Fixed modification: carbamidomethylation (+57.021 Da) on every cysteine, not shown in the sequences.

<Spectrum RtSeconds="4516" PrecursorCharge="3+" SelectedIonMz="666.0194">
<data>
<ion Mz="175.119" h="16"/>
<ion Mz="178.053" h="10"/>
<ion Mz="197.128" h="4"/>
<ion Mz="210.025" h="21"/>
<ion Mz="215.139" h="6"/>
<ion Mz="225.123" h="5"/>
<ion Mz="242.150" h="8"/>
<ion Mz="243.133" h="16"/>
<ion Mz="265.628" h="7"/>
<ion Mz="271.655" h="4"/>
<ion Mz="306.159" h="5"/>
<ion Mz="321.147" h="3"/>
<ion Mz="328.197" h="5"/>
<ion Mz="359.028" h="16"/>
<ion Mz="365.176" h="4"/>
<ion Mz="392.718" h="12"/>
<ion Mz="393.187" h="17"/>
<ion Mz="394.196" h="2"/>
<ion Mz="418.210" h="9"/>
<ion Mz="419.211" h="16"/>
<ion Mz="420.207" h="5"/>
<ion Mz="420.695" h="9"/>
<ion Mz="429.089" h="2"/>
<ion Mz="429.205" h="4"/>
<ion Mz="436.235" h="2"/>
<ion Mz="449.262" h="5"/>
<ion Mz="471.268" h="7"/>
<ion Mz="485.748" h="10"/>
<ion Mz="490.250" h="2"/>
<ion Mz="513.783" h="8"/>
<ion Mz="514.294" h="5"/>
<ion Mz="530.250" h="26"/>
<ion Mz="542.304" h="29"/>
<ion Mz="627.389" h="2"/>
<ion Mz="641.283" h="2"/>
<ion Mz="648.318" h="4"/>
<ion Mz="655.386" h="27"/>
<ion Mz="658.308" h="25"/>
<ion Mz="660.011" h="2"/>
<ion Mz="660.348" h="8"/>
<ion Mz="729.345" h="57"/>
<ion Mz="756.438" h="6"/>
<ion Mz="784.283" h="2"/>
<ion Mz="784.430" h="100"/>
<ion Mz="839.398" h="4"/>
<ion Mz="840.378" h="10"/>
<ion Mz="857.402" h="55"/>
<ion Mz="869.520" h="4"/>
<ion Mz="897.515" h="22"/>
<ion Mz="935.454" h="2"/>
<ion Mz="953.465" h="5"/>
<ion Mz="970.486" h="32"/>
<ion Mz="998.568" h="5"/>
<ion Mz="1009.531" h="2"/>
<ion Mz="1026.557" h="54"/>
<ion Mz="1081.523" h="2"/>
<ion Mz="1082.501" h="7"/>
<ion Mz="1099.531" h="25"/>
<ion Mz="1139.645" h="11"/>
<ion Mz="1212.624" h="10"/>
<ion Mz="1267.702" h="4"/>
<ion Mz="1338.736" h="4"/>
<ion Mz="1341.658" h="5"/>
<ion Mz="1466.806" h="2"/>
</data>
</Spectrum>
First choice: RTVNALEIELQAQHSMR
Chance of being right: 0.99
Mods: none | Calculated monoisotopic mass: 1995.0320 Da | Mass error: +2.2 ppm | Observed mass: 1995.036 Da | Order not shown by the fragments: R1-N4
Peak labels:
* 175.119 = y(1)
* 215.139 = int(LE-CO)
* 225.123 = int(LE-H2O)
* 242.150 = int(LQ)
* 243.133 = int(LE)
* 265.628 = y(4)++
* 271.655 = b(5)++
* 306.159 = y(2)
* 321.147 = y(5)-NH3++
* 328.197 = b(6)++
* 365.176 = y(6)++
* 392.718 = b(7)++
* 393.187 = y(3)
* 420.695 = y(7)-NH3++
* 429.205 = y(7)++
* 449.262 = b(8)++
* 471.268 = b(4)
* 485.748 = y(8)++
* 513.783 = b(9)++
* 530.250 = y(4)
* 542.304 = b(5)
* 627.389 = a(6)
* 641.283 = y(5)-NH3
* 655.386 = b(6)
* 658.308 = y(5)
* 660.011 = precursor-H2O+++
* 660.348 = precursor-NH3+++
* 729.345 = y(6)
* 756.438 = a(7)
* 784.430 = b(7)
* 839.398 = y(7)-H2O
* 840.378 = y(7)-NH3
* 857.402 = y(7)
* 869.520 = a(8)
* 897.515 = b(8)
* 953.465 = y(8)-NH3
* 970.486 = y(8)
* 998.568 = a(9)
* 1009.531 = b(9)-NH3
* 1026.557 = b(9)
* 1081.523 = y(9)-H2O
* 1082.501 = y(9)-NH3
* 1099.531 = y(9)
* 1139.645 = b(10)
* 1212.624 = y(10)
* 1267.702 = b(11)
* 1338.736 = b(12)
* 1341.658 = y(11)
* 1466.806 = b(13)

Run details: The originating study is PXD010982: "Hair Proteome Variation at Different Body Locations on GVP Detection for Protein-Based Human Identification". The sample was sourced from Homo sapiens. The sample: material: hair. Proteolysis: trypsin. Instrument: Q Exactive (fragmentation by HCD).